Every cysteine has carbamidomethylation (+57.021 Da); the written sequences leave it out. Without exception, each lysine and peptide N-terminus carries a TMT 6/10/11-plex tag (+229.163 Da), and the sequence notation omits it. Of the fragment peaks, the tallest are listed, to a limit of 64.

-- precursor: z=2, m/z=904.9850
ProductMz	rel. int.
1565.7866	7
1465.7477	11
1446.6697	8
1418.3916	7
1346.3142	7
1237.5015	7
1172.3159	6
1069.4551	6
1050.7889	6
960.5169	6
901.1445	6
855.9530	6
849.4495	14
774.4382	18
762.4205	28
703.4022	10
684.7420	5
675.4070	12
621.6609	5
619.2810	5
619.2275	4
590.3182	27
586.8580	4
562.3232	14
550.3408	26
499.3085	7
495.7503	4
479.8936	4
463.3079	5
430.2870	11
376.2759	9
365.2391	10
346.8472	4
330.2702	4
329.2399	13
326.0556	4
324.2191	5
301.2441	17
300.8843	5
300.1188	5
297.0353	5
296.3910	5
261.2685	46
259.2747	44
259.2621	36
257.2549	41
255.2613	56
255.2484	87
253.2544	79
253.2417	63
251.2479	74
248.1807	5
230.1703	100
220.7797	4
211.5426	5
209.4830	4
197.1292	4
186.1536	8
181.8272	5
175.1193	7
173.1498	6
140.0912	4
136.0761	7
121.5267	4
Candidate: VTCLAWSPDSSK
Probability correct: 99%
Modified residues: only the fixed ones; Calculated mass: 1807.9544 Da; Backbone bonds with an ion: 10 of 11; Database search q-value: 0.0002; From protein: Actin-interacting protein 1 (MGAL_10B076930, A0A8B6HDB4); Location: 529-540; Protein's organism: Mytilus galloprovincialis; Observed mass: 1807.955 Da
Peak identities: 230.1703 is cleaved tag; 301.2441 is a1+; 329.2399 is b1+; 376.2759 is y1+; 430.2870 is b2+; 463.3079 is y2+; 550.3408 is y3+; 562.3232 is a3+; 590.3182 is b3+; 675.4070 is a4+; 703.4022 is b4+; 762.4205 is y5+; 774.4382 is b5+; 849.4495 is y6+; 960.5169 is b6+

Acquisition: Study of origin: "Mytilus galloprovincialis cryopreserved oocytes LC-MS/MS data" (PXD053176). The material is from Mytilus galloprovincialis. Protease used: trypsin. Source instrument: LTQ Orbitrap Elite.